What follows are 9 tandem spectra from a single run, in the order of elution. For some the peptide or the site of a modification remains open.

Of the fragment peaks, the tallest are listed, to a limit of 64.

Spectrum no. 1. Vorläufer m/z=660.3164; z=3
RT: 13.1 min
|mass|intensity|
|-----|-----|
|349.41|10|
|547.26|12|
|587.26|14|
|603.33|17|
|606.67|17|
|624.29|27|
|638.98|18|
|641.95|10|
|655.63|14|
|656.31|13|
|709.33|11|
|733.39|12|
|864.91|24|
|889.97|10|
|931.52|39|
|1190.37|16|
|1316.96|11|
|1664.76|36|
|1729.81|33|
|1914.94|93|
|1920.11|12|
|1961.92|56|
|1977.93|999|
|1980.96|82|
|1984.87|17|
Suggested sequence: HLTSRHPEAEM(ox)AQNSVR
Posterior probability: 60%
Observed mass: 1977.927 Da
Explained peaks: 624.29 is y11++; 864.91 is y15++; 638.98 is parent-CH4SO+++; 603.33 is y5

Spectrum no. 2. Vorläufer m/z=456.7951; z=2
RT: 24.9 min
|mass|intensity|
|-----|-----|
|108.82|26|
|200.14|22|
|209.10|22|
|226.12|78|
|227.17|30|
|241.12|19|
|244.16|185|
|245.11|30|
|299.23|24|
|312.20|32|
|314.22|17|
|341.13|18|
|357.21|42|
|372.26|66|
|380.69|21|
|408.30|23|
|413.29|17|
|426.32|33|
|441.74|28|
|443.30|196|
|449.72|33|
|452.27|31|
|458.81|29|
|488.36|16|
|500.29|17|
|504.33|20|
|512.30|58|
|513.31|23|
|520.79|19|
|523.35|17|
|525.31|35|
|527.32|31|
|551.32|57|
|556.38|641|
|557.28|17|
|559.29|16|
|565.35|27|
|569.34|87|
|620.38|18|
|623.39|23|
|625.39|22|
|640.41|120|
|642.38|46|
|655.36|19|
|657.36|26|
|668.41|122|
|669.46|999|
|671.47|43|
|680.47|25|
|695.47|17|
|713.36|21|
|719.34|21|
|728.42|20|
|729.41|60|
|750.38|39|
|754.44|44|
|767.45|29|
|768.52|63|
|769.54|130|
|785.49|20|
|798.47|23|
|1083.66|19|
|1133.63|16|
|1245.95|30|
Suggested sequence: GSVLLAKPK
Posterior probability: 99%
Precursor mass error: -5.2 ppm | Observed mass: 911.576 Da
Explained peaks: 669.46 is y6; 556.38 is y5; 443.30 is y4; 244.16 is y2; 372.26 is y3; 768.52 is y7; 357.21 is b4; 227.17 is int LL

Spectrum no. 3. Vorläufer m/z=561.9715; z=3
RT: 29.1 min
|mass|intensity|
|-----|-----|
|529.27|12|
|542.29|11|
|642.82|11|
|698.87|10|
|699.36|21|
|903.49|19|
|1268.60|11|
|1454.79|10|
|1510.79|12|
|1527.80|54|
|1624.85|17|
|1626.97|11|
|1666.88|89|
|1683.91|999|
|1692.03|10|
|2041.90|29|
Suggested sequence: RPTSSPRPTSSELLR
Posterior probability: 60%
Observed mass: 1682.893 Da
Explained peaks: 1683.91 is parent; 1527.80 is y14; 1510.79 is y14-NH3; 529.27 is b5; 698.87 is b13++

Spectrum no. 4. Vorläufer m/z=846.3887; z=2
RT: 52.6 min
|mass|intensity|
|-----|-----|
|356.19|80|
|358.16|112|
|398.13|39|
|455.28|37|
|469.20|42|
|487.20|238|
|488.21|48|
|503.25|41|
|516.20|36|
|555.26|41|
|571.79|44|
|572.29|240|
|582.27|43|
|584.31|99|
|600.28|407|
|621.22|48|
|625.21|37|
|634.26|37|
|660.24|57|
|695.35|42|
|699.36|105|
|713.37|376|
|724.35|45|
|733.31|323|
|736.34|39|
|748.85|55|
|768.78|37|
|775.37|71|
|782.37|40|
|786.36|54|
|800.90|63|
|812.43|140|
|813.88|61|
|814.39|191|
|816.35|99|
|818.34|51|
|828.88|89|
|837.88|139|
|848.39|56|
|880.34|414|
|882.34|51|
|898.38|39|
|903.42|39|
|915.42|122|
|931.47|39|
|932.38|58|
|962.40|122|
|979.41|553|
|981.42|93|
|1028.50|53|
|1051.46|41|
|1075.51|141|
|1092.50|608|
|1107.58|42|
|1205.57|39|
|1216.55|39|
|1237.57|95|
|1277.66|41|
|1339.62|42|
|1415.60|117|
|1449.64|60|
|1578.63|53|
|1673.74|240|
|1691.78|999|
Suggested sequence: LEDEILVM(ox)DDQNNK
Posterior probability: 99%
Precursor mass error: -5.4 ppm | Observed mass: 1690.763 Da
Explained peaks: 1092.50 is y9; 979.41 is y8; 880.34 is y7; 600.28 is b5; 713.37 is b6; 733.31 is y6; 572.29 is a5; 487.20 is b4; 814.39 is parent-CH4SO++; 812.43 is b7; 837.88 is parent-NH3++; 962.40 is y8-NH3; 915.42 is y8-CH4SO; 358.16 is b3; 1449.64 is y12; 1028.50 is y9-CH4SO; 582.27 is b5-H2O; 469.20 is b4-H2O; 695.35 is b6-H2O; 503.25 is y4; 1205.57 is y10; 455.28 is int EILV

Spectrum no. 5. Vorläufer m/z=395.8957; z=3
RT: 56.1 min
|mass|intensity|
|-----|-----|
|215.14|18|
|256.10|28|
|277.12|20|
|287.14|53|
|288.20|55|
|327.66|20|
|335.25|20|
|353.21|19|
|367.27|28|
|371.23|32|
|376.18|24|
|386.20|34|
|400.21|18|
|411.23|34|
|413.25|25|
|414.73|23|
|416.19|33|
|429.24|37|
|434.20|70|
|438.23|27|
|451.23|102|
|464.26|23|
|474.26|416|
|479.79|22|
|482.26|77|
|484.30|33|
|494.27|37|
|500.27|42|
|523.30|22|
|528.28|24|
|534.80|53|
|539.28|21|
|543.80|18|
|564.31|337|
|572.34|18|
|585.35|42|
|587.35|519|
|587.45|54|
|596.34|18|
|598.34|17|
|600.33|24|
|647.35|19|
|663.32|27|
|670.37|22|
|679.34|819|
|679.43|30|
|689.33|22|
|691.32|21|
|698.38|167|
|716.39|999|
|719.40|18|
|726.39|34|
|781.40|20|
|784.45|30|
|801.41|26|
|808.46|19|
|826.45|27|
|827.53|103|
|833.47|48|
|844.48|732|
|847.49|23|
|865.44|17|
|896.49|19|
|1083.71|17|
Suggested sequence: VEIKELGELR
Posterior probability: 99%
Precursor mass error: -9.4 ppm | Observed mass: 1184.665 Da
Explained peaks: 716.39 is y6; 844.48 is y7; 587.35 is y5; 474.26 is y4; 698.38 is y6-H2O; 288.20 is y2; 534.80 is y9-H2O++; 500.27 is int EIKE; 371.23 is int EIK; 353.21 is int EIK-H2O; 400.21 is y3-NH3; 543.80 is y9++

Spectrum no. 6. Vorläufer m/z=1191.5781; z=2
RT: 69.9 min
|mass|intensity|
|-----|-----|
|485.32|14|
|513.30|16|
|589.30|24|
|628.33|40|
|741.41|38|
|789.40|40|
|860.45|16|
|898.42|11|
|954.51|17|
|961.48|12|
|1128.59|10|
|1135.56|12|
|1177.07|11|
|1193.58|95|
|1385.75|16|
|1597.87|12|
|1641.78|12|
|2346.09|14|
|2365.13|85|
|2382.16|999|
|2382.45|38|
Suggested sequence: AQSLIDLGSSSSTSSTASLSGNSPK
Posterior probability: 90%
Precursor mass error: -5.9 ppm | Observed mass: 2381.142 Da
Explained peaks: 2382.16 is parent; 628.33 is b6; 789.40 is y8; 741.41 is b7; 589.30 is y6; 954.51 is b10-H2O; 513.30 is b5; 860.45 is y9; 961.48 is y10; 1641.78 is y18; 1135.56 is y12

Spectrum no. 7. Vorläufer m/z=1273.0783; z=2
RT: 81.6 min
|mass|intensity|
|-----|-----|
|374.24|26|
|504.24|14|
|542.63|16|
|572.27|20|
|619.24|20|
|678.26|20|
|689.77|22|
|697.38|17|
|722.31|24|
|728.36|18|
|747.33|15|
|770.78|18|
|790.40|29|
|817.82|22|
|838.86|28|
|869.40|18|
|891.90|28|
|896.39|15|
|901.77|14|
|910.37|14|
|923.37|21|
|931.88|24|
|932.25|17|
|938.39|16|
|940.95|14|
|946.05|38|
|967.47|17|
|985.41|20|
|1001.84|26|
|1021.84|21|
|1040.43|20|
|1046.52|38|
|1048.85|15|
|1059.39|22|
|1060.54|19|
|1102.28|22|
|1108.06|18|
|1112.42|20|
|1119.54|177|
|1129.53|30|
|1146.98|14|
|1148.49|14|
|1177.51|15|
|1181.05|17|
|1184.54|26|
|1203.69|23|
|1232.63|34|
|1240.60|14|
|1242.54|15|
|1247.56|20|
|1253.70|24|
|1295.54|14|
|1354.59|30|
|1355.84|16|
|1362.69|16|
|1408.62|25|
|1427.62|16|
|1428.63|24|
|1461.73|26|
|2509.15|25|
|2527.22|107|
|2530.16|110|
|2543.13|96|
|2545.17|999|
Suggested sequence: ATVEFSTDM(ox)SVELPENYNQNIK
Posterior probability: 60%
Observed mass: 2544.142 Da
Explained peaks: 2545.17 is parent; 1119.54 is y9; 1232.63 is y10; 374.24 is y3; 1408.62 is b13-H2O; 1295.54 is b12-H2O

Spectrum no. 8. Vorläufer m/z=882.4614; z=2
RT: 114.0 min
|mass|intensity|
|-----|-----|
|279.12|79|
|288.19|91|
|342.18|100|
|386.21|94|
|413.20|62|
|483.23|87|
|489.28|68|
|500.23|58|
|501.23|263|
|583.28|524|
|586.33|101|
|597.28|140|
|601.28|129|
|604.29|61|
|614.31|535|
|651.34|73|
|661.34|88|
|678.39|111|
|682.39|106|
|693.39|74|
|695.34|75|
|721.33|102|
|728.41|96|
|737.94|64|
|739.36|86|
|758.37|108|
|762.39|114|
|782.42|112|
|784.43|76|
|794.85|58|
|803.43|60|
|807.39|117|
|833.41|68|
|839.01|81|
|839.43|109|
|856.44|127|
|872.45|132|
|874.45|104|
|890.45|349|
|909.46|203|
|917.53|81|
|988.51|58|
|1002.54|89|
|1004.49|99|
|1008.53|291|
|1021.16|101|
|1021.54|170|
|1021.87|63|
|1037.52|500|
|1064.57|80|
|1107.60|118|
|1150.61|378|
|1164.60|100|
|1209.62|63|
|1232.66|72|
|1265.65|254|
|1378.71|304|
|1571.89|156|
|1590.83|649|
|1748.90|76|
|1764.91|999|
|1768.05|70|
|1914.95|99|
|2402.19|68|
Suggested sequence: SNALDIIFQTDLTGQK
Posterior probability: 90%
Precursor mass error: -1.1 ppm | Observed mass: 1762.908 Da
Explained peaks: 614.31 is b6; 1037.52 is y9; 1150.61 is y10; 890.45 is y8; 1378.71 is y12; 501.23 is b5; 597.28 is b6-NH3; 872.45 is y8-H2O; 856.44 is b8-H2O; 762.39 is y7; 874.45 is b8; 1002.54 is b9; 661.34 is y6; 483.23 is b5-H2O

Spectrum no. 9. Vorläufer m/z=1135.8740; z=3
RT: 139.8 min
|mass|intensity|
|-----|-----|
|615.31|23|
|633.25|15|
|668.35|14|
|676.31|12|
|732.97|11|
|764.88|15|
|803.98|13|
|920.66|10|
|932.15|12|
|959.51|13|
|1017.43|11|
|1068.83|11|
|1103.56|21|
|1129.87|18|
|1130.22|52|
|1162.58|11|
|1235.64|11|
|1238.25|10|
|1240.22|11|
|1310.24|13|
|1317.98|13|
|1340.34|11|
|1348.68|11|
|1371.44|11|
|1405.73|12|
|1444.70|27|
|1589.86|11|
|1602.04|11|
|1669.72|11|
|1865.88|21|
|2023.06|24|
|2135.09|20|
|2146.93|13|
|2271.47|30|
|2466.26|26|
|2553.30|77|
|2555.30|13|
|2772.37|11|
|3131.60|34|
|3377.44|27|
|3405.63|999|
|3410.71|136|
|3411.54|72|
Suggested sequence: EM(ox)QLDGYSIFAIGVADADYSELVSIGSKPSAR
Posterior probability: 60%
Observed mass: 3404.600 Da
Explained peaks: 3405.63 is parent; 2553.30 is y25; 1444.70 is y28++; 2466.26 is y24; 1103.56 is y22++; 2135.09 is y21; 1129.87 is parent-H2O+++; 633.25 is b5

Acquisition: The origin of the sample is Homo sapiens. The study examines protein persulfidation and total proteome changes in esophageal epithelium across healthy squamous, reflux-exposed (GERD) and metaplastic (Barrett's esophagus) tissue from patients. Experimental models altering hydrogen sulfide levels are also used. Recorded for this sample: material: esophageal biopsy. The peptides result from digestion with trypsin. Spectra from timsTOF Pro 2.